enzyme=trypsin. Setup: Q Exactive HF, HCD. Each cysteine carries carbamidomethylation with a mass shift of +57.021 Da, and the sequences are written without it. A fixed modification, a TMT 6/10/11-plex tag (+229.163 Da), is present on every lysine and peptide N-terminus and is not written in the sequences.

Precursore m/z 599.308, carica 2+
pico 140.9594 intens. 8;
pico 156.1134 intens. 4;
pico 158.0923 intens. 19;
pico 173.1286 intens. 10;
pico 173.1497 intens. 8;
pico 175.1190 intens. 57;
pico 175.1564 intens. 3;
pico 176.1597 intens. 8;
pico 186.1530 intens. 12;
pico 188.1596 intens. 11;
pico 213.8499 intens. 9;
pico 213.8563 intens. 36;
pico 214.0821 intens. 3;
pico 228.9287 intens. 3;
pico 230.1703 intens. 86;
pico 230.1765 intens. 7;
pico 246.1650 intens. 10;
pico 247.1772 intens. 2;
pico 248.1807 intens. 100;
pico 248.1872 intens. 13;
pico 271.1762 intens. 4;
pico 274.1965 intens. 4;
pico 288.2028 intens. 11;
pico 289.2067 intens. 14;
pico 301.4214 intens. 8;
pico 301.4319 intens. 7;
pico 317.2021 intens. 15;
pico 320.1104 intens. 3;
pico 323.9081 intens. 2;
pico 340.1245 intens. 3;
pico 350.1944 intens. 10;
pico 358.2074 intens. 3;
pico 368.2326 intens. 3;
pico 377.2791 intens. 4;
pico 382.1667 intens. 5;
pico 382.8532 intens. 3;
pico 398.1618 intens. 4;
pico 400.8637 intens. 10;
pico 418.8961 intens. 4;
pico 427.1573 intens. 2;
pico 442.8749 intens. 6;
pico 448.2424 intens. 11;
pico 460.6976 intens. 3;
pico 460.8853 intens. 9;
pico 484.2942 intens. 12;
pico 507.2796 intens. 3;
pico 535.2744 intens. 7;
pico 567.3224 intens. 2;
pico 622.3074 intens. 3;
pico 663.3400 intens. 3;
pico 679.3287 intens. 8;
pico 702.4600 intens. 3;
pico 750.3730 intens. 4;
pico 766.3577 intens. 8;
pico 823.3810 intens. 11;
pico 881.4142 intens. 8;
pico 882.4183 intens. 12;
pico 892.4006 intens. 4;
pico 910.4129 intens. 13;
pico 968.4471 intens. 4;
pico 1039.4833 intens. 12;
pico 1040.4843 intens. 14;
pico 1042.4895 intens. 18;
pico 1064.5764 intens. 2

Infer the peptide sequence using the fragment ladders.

The precursor's neutral mass is 1196.601 Da, given m/z 599.308 and charge 2+.

For the y series, read from the C-terminus and start from water plus a proton (19.018):
y1 175.1190: +156.1012 = R
y2 288.2028: +113.0838 = L/I
y? 663.3400: +375.1372 = residues left unassigned
y? 750.3730: +87.0330 = S
y? 881.4142: +131.0412 = M
Interval from the last y ion to the full peptide (MH+): 316.19 = S with the terminal +229.16

b series from the N-terminal end, starting value H+ (1.007):
b1 317.2021: +316.1948 = S with the terminal +229.16
b2 448.2424: +131.0403 = M
b3 535.2744: +87.0320 = S
b4 622.3074: +87.0330 = S
b5 679.3287: +57.0213 = G
b6 766.3577: +87.0290 = S
b7 823.3810: +57.0233 = G
b8 910.4129: +87.0319 = S
The gap from the last b ion to the whole peptide (MH+, less water) is 269.19, which corresponds to a gap that fits L/I + R (order open)

Record: peptide SMSSGSGSLR, matched; mass 1196.602 Da, calculated. Telling L from I takes more than these masses.

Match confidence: 0.99
Peak labels: [(230.1703, "cleaved tag"), (175.1190, "y1"), (158.0923, "y1-17"), (317.2021, "b1"), (289.2067, "a1"), (910.4129, "b8"), (882.4183, "a8"), (823.3810, "b7"), (448.2424, "b2"), (288.2028, "y2"), (766.3577, "b6"), (679.3287, "b5"), (881.4142, "y9"), (535.2744, "b3"), (750.3730, "y8"), (271.1762, "y2-17"), (892.4006, "b8-18"), (663.3400, "y7"), (622.3074, "b4"), (507.2796, "a3"), (358.2074, "y3-17")]